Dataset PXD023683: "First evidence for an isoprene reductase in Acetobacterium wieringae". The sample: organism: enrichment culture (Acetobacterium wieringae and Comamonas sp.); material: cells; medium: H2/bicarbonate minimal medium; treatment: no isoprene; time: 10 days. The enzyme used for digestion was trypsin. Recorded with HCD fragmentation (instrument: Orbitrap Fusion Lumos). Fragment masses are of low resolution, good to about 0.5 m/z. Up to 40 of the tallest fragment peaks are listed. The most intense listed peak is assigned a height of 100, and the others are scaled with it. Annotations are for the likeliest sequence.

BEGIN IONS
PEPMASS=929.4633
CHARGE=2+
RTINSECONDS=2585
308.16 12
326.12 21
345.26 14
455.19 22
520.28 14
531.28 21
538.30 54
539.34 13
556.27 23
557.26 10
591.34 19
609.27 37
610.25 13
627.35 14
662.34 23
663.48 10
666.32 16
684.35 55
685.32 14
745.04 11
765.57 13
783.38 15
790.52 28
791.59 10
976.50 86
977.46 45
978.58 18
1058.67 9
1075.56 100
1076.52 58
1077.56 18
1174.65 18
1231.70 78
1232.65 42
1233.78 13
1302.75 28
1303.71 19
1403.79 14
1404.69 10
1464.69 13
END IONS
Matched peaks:
m/z 345.26: y_3
m/z 531.28: y_5
m/z 662.34: y_6
m/z 790.52: y_7
m/z 976.50: y_8
m/z 1075.56: y_9
m/z 1174.65: y_10
m/z 1231.70: y_11
m/z 1302.75: y_12
m/z 1403.79: y_13
m/z 326.12: b_3
m/z 455.19: b_4
m/z 556.27: b_5
m/z 627.35: b_6
m/z 684.35: b_7
m/z 783.38: b_8
m/z 308.16: b_3-H2O
m/z 609.27: b_6-H2O
m/z 666.32: b_7-H2O
m/z 538.30: b_5-H2O or y_9^2+
m/z 557.26: b_5 isotope
m/z 663.48: y_6 isotope
m/z 685.32: b_7 isotope
m/z 791.59: y_7 isotope
m/z 977.46: y_8 isotope
m/z 1076.52: y_9 isotope
m/z 1232.65: y_11 isotope
m/z 1303.71: y_12 isotope
m/z 1404.69: y_13 isotope
Best candidate: [-17.0265]-QTLETAGVVWQMGELGR
Estimated probability: 0.99
Chemical formula: C81H128N22O26S
Theoretical neutral mass: 1856.9091 Da
Precursor error: +1.6 ppm
Intensity explained: 85%